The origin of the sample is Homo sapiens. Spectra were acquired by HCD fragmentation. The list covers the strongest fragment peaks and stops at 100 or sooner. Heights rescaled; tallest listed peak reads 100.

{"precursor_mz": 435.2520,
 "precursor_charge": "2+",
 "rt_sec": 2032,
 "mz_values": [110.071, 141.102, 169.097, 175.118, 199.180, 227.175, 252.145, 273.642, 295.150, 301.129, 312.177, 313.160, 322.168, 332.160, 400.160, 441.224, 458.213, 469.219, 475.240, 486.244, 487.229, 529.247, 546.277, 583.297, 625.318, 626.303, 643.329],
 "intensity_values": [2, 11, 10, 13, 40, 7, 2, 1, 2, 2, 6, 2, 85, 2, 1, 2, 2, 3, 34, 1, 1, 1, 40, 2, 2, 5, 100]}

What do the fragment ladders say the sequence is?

The precursor at m/z 435.2520 with charge 2+ has a neutral mass of 868.489 Da.

For the y series, read from the C-terminus and start from water plus a proton (19.018):
y1 175.118: +156.100 = R
y2 312.177: +137.059 = H
y3 475.240: +163.063 = Y
y4 546.277: +71.037 = A
y5 643.329: +97.052 = P
From the last y ion to the whole peptide (MH+): 226.17 = a mass that would fit L/I + L/I

These steps get as far as {226.17}PAYHR, leaving the gaps open.

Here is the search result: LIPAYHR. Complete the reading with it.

226.17 Da is LI, whose residues add up to 226.168.
Calculated mass 868.492 Da; observed 868.489 Da.

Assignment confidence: 0.99
Fragment annotation: imm(H) at 110.071, internal PA-CO at 141.102, internal PA at 169.097, y1 at 175.118, a2 at 199.180, b2 at 227.175, y4^2 at 273.642, y2-NH3 at 295.150, internal YH at 301.129, y2 at 312.177, y5^2 at 322.168, internal PAY at 332.160, y3-NH3 at 458.213, internal PAYH at 469.219, y3 at 475.240, y4-NH3 at 529.247, y4 at 546.277, y5-NH3 at 626.303, y5 at 643.329